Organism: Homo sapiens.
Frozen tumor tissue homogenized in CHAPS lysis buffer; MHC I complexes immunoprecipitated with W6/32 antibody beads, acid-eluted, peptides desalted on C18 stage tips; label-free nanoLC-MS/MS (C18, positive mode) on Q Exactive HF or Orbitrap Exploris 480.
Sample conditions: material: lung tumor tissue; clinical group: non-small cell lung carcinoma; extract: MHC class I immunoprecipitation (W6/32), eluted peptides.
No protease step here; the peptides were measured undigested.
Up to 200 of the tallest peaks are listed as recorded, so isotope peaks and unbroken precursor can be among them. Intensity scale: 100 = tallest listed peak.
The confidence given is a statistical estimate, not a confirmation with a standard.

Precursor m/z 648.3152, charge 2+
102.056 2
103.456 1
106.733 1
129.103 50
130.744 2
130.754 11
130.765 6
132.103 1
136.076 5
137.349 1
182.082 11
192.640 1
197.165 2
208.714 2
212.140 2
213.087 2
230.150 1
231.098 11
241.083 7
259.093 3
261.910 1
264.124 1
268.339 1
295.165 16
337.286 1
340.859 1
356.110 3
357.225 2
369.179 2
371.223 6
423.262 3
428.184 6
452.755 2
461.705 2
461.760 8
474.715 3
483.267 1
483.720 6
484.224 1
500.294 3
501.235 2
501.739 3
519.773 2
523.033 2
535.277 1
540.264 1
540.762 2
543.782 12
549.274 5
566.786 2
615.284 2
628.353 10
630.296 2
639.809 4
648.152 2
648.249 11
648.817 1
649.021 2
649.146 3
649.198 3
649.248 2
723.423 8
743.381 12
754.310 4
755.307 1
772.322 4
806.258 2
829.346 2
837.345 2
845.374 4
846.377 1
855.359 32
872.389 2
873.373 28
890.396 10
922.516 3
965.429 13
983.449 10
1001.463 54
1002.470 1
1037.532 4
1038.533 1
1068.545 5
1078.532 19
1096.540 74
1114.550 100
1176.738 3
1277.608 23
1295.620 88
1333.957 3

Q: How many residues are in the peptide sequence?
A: 10 residues.

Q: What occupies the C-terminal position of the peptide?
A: Tyrosine, symbol Y.

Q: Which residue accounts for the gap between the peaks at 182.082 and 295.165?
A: The step is 113.083; leucine or isoleucine (L/I) has residue mass 113.084 and matches it.

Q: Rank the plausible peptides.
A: EEDQRNTKLY, probability 99%

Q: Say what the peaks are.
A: 182.082 [y1+], 295.165 [y2+], 423.262 [y3+], 922.516 [y7+], 461.760 [y7++], 1037.532 [y8+], 259.093 [b2+], 772.322 [b6+], 873.373 [b7+], 1001.463 [b8+], 501.235 [b8++], 1114.550 [b9+], 452.755 [y7-H2O++], 241.083 [b2-H2O+], 356.110 [b3-H2O+], 754.310 [b6-H2O+], 855.359 [b7-H2O+], 428.184 [b7-H2O++], 983.449 [b8-H2O+], 1096.540 [b9-H2O+], 549.274 [b9-NH3++], 102.056 [a1+], 231.098 [a2+], 845.374 [a7+], 639.809 [p-NH3++], 1295.620 [p+], 212.140 [int. TK-H2O], 230.150 [int. TK], 500.294 [int. RNTK], 136.076 [immonium Y], 755.307 [b6-H2O+ iso1], 846.377 [a7+ iso1], 1002.470 [b8+ iso1], 1038.533 [y8+ iso1]

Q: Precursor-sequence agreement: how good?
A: Theoretical m/z = 648.3149, thus error = +0.4 ppm.

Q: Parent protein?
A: Protein maestro (MRO, Q9BYG7), residues 219 to 228.